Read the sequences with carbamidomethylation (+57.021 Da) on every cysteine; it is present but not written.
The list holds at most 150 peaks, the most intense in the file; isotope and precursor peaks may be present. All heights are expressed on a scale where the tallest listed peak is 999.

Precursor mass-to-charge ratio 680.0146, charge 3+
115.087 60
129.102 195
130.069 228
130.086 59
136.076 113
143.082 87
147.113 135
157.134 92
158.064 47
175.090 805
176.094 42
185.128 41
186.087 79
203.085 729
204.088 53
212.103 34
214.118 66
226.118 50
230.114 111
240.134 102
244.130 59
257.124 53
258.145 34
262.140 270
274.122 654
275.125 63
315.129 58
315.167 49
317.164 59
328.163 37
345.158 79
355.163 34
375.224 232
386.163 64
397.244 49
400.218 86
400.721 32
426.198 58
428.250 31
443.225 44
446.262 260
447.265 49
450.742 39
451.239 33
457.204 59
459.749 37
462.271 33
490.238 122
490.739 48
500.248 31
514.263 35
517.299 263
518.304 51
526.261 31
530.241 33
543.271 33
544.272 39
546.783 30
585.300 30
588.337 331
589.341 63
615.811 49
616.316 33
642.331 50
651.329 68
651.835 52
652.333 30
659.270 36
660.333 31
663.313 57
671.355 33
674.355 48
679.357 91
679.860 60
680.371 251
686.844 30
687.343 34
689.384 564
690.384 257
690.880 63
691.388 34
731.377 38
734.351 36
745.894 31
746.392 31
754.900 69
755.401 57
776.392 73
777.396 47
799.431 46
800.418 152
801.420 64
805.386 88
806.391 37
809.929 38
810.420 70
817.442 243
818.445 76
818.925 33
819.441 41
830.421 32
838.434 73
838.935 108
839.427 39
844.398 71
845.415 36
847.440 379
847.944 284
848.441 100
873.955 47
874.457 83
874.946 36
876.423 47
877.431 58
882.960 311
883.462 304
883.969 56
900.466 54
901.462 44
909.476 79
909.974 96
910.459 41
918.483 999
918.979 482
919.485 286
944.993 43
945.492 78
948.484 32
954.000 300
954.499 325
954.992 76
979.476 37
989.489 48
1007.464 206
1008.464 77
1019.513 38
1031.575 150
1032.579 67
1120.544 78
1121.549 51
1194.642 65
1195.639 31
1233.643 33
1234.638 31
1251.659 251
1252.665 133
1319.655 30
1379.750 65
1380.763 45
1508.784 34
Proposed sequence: MAAAGQEKGYLTQTAAALDK
ID confidence: 0.99
Could also be: none in contention
Formula: C87H144N24O30S | Error: +0.9 ppm | Intensity explained: 79% | Bond coverage: 19 of 19
What each peak is: 115.087 (int(AA-CO)), 129.102 (y1-H2O), 130.086 (y1-NH3), 136.076 (immonium Y), 143.082 (int(AA)), 147.113 (y1), 157.134 (int(AL-CO)), 175.090 (a2), 176.094 (a2 isotope), 185.128 (int(AL)), 186.087 (int(GQ)), 203.085 (b2), 204.088 (b2 isotope), 212.103 (int(TQ-H2O)), 214.118 (int(AAA)), 230.114 (int(TQ)), 240.134 (int(EK-H2O)), 244.130 (y2-H2O), 257.124 (int(AGQ)), 258.145 (int(EK)), 262.140 (y2), 274.122 (b3), 275.125 (b3 isotope), 315.129 (int(GQE)), 315.167 (int(EKG)), 317.164 (a4), 328.163 (int(AAGQ)), 345.158 (b4), 375.224 (y3), 400.218 (y8-H2O++), 400.721 (y8-H2O++ isotope), 428.250 (y4-H2O), 443.225 (int(GQEK)), 446.262 (y4), 447.265 (y4 isotope), 450.742 (y9-H2O++), 459.749 (y9++), 462.271 (int(KGYL)), 517.299 (y5), 518.304 (y5 isotope), 530.241 (b6), 588.337 (y6), 589.341 (y6 isotope), 689.384 (y7), 690.384 (y7 isotope), 691.388 (y7 2nd isotope), 745.894 (y14-H2O++), 746.392 (y14-H2O++ isotope), 754.900 (y14++), 755.401 (y14++ isotope), 799.431 (y8-H2O), 800.418 (y8-NH3), 801.420 (y8-NH3 isotope), 809.929 (y15-H2O++), 810.420 (y15-NH3++), 817.442 (y8), 818.445 (y8 isotope), 818.925 (y15++), 819.441 (y8 2nd isotope), 838.434 (y16-H2O++), 838.935 (y16-NH3++), 844.398 (b9), 847.440 (y16++), 847.944 (y16++ isotope), 848.441 (y16++ 2nd isotope), 873.955 (y17-H2O++), 874.457 (y17-NH3++), 882.960 (y17++), 883.462 (y17++ isotope), 883.969 (y17++ 2nd isotope), 909.476 (y18-H2O++), 909.974 (y18-NH3++), 918.483 (y9), 919.485 (y9 isotope), 944.993 (y19-H2O++), 945.492 (y19-NH3++), 954.000 (y19++), 954.499 (y19++ isotope), 1007.464 (b10), 1008.464 (b10 isotope), 1019.513 (precursor++), 1031.575 (y10), 1032.579 (y10 isotope), 1120.544 (b11), 1121.549 (b11 isotope), 1194.642 (y11), 1195.639 (y11 isotope), 1233.643 (y12-H2O), 1234.638 (y12-H2O isotope), 1251.659 (y12), 1252.665 (y12 isotope), 1379.750 (y13), 1380.763 (y13 isotope), 1508.784 (y14)

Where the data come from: Sample details: run type: standard. Method used for fragmentation: HCD. The sample consists of synthetic peptides.